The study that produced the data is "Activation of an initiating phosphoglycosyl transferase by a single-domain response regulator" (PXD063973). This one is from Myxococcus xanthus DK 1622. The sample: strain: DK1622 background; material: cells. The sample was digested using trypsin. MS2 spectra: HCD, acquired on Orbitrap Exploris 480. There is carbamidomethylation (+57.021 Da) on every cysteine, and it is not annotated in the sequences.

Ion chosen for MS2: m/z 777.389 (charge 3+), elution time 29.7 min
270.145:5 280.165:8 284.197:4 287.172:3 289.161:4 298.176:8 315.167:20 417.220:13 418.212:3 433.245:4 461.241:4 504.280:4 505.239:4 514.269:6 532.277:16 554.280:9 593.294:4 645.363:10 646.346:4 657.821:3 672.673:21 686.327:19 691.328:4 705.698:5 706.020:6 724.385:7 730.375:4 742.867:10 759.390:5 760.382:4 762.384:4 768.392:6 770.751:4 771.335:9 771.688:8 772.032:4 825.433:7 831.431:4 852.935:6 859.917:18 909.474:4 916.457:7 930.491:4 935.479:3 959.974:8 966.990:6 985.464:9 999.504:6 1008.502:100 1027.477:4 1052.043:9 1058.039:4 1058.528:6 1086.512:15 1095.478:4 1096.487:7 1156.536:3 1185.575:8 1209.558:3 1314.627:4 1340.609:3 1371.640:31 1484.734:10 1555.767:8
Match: TNVPSLYAIGEVTCTGLHGANR (99%)
Modifications: only the fixed ones; Elemental formula: C99H160N30O33S; Calculated monoisotopic mass: 2329.1485 Da; Intensity explained: 70%; Backbone bonds with an ion: 17 of 21; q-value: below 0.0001; Protein: L-aspartate oxidase (nadB, Q1D3H8); Position in protein: 356-377; Taxon: Myxococcus xanthus; Measured neutral mass: 2329.145 Da; Stretches of unproven order: T1-N2, G16-L17, G19-A20, N21-R22
Peak labels:
1008.502 y19++
1371.640 y13
672.673 y19+++
315.167 b3
686.327 y13++
859.917 y16++
532.277 int(PSLYA)
1086.512 y10
417.220 y4
742.867 y14++
1484.734 y14
645.363 int(PSLYAI)
554.280 y5
985.464 y9
298.176 int(PSL)
1185.575 y11
1555.767 y15
280.165 int(PSL-H2O)
959.974 y18++
916.457 y17++
724.385 y7
825.433 y8
705.698 y20+++
593.294 y11++
1314.627 y12
461.241 int(PSLY)
289.161 y2
1058.039 y20++
657.821 y12++
287.172 a3